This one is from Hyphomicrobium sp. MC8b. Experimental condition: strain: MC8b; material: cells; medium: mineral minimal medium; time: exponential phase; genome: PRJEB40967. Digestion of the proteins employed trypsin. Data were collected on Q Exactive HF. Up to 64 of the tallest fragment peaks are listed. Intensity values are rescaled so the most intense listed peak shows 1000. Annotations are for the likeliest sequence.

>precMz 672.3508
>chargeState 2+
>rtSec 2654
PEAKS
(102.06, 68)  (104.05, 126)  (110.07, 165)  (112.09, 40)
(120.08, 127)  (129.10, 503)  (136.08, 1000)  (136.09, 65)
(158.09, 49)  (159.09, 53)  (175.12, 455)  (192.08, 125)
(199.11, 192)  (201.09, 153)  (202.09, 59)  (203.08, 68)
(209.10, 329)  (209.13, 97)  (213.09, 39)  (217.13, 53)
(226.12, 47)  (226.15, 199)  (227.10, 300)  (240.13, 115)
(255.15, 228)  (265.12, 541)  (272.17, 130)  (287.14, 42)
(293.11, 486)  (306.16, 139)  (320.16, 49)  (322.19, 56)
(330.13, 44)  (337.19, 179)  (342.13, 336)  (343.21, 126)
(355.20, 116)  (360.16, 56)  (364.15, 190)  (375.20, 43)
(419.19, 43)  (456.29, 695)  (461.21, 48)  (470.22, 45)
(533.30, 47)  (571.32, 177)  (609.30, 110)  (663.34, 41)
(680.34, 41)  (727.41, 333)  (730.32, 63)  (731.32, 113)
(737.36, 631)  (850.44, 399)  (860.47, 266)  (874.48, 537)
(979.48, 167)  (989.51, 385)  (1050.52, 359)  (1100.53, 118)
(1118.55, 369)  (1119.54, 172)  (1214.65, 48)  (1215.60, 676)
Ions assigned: 175.12 -> y1 +R, 272.17 -> y2 +P, 343.21 -> y3 +A, 456.29 -> y4 +I, 571.32 -> y5 +D, 727.41 -> y7 +GV, 874.48 -> y8 +F, 989.51 -> y9 +D, 1118.55 -> y10 +E, 1215.60 -> y11 +P, 226.15 -> b2 +KP, 355.20 -> b3 +E, 470.22 -> b4 +D, 158.09 -> y1-NH3, 255.15 -> y2-NH3, 1100.53 -> y10-H2O, 209.13 -> b2-NH3, 337.19 -> b3-H2O, 663.34 -> prec-H2O 2+, 342.13 -> internal PED, 419.19 -> internal DFGV, 102.06 -> immonium E, 112.09 -> immonium R-NH3, 120.08 -> immonium F
Peptide call: KPEDFGVDIAPR
Reliability: secure
Error: -0.8 ppm; Matched intensity: 43%; Bonds covered: 10 of 11; Residues whose order the peaks leave open: G6-V7
Further peaks fit a co-eluting peptide: YEAELGAYAAER/2 at m/z 671.82, with 293.11 -> b2, 364.15 -> b3, 375.20 -> y3, 609.30 -> y5, 680.34 -> y6, 737.36 -> y7, 850.44 -> y8, 979.48 -> y9, 1050.52 -> y10